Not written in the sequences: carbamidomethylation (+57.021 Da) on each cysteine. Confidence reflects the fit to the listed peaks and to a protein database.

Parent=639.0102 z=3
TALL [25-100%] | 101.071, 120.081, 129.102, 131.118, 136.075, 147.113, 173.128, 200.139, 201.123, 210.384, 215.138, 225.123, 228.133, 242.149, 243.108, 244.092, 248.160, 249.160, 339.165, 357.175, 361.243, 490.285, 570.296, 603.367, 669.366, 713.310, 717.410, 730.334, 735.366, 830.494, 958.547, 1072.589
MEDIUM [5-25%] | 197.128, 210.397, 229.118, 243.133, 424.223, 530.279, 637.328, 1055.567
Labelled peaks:
147.113,y1 +K
248.160,y2 +T
361.243,y3 +L
490.285,y4 +E
603.367,y5 +L
717.410,y6 +N
830.494,y7 +L
958.547,y8 +Q
1072.589,y9 +N
242.149,b2 +LQ
357.175,b3 +D
730.334,b7
129.102,y1-H2O
1055.567,y9-NH3
225.123,b2-NH3
339.165,b3-H2O
713.310,b7-NH3
197.128,internal LT-H2O
200.139,internal NL-CO
215.138,internal LT
228.133,internal NL
243.108,internal NQ
243.133,internal LE
244.092,internal QD
101.071,Q immonium
Sequence: LQDSTANLNQLNLELTK
Est. probability: 0.99
Could also be: n/a
Elemental formula: C81H139N23O30
Monoisotopic mass: 1914.0058 Da
Backbone bonds with an ion: 12 of 16
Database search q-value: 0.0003
Protein match: Uncharacterized protein LOC116300603 (LOC116300603, A0A6P8ICM1)
Neutral mass: 1914.009 Da

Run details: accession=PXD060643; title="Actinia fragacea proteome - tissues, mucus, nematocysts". Taxon: Actinia fragacea. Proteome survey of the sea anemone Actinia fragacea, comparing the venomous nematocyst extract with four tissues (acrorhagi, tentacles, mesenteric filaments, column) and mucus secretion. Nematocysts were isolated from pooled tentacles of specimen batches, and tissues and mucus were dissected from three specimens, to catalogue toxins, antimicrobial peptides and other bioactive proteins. The digestion used trypsin. Mass spectrometer used: Q Exactive HF.